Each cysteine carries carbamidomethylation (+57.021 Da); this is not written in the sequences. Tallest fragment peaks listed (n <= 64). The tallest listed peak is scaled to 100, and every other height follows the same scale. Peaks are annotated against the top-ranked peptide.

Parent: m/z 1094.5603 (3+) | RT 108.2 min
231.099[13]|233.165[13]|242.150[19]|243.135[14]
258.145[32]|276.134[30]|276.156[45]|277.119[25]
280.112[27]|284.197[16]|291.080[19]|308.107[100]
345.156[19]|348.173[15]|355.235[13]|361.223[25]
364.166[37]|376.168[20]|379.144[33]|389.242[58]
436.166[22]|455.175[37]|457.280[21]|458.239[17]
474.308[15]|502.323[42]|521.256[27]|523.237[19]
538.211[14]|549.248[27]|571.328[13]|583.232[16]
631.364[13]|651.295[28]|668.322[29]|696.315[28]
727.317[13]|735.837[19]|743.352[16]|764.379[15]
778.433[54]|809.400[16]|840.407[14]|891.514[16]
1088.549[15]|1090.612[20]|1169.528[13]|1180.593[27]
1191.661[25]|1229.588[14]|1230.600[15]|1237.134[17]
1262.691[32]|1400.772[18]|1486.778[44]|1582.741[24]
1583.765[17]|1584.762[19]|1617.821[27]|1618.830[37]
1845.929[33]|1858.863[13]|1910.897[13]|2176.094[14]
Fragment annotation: {"int. TE": 231.099, "int. AGL": 242.150, "int. EI": 243.135, "y2-H2O": 258.145, "int. FAG": 276.134, "y2": 276.156, "int. FE": 277.119, "a2": 280.112, "int. GLL": 284.197, "b2": 308.107, "int. AGLL": 355.235, "int. CFA": 379.144, "y3": 389.242, "int. CFAG": 436.166, "b3": 455.175, "y4": 502.323, "b5": 583.232, "y5": 631.364, "a6": 668.322, "b6": 696.315, "y6": 778.433, "b7": 809.400, "y7": 891.514, "parent-H2O^3+": 1088.549, "y9": 1090.612, "y21^2+": 1180.593, "y10": 1191.661, "y22^2+": 1237.134, "y11": 1262.691, "y13": 1486.778, "y14": 1617.821, "y14 isotope": 1618.830, "y16": 1845.929}
Peptide: FCFAGLLIGQTEVDIMSHATQAIFEILEK
Probability: 99%
Close rivals: none
Precursor mass error: +2.4 ppm | Bonds covered: 18 of 28 | Organism: Homo sapiens | Precursor neutral mass: 3280.659 Da | Residues the ladder does not order: F1-C2, A4-G5, G9-V13, D14-I15, S17-H18, Q21-A22, E28-K29

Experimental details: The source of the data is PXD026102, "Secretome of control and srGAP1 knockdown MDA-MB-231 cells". Organism(s): Homo sapiens. Protease used: trypsin. The mass spectrometer was Q Exactive HF.